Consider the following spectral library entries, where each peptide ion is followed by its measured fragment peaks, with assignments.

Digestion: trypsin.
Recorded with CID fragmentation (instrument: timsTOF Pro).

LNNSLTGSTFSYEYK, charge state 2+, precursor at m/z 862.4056
1723.81 ... 100 "precursor" | 1706.79 ... 20 | 1703.86 ... 16 | 1378.73 ... 12
1295.62 ... 6 "y11" | 1209.70 ... 5 | 1182.54 ... 23 "y10" | 1118.50 ... 4
1082.48 ... 11 "y9 iso1" | 1081.49 ... 11 "y9" | 1017.49 ... 6 "b10-H2O" | 1002.36 ... 4
983.54 ... 4 | 937.43 ... 7 "y7" | 855.91 ... 3 | 854.92 ... 4
854.86 ... 3 | 853.99 ... 5 | 853.48 ... 7 | 853.40 ... 9 "precursor-H2O²⁺"
851.47 ... 3 | 845.89 ... 4 | 844.40 ... 3 | 842.44 ... 6
839.72 ... 5 | 836.38 ... 17 "y6" | 797.36 ... 5 "y14-NH3²⁺" | 769.43 ... 4
768.49 ... 3 | 768.44 ... 4 | 757.44 ... 3 | 743.36 ... 3
698.82 ... 4 | 690.32 ... 5 | 689.32 ... 5 "y5" | 684.81 ... 4
676.33 ... 6 | 666.25 ... 5 | 664.30 ... 3 | 645.81 ... 4
645.31 ... 4 | 644.35 ... 6 | 643.33 ... 4 "b6" | 640.30 ... 4
632.29 ... 3 | 621.29 ... 3 | 612.35 ... 8 | 585.78 ... 3
542.29 ... 14 "b5" | 524.28 ... 8 "b5-H2O" | 523.28 ... 3 | 522.31 ... 3
520.27 ... 4 | 509.24 ... 3 | 501.17 ... 10 | 496.24 ... 5
480.25 ... 5 | 430.21 ... 5 | 421.20 ... 4 "y3-H2O" | 411.20 ... 4 "b4-H2O"
386.73 ... 5 | 357.32 ... 4 | 342.17 ... 9 "b3" | 310.18 ... 3 "y2"
Estimated confidence: 99%